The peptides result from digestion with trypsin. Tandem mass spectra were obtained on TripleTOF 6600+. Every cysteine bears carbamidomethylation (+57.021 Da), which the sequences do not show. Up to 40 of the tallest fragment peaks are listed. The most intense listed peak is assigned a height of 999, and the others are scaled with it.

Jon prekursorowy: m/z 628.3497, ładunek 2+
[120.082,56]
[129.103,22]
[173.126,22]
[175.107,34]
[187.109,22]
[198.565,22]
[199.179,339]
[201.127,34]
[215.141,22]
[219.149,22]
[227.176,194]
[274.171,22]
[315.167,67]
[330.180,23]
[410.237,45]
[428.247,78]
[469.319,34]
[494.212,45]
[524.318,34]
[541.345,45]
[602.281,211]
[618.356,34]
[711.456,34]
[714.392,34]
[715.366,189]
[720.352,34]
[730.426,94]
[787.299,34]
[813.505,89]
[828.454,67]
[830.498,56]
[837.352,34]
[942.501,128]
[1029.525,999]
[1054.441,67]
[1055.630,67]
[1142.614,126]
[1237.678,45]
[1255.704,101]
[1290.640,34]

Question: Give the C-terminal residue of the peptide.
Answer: K, that is, lysine.

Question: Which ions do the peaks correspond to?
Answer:
129.103	y1-H2O
199.179	a2
227.176	b2
315.167	int(LSN)
410.237	b4-H2O
428.247	b4
524.318	b5-NH3
541.345	b5
602.281	y4
715.366	y5
828.454	y6
942.501	y7
1029.525	y8
1142.614	y9
1255.704	parent

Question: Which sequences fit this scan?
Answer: {"ILSNLIYEYK": "99%"}

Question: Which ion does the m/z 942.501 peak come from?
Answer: Identity of m/z 942.501: y7 - the last 7 residues (NLIYEYK), charge 1+.

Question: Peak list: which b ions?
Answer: b2, b4 and b5.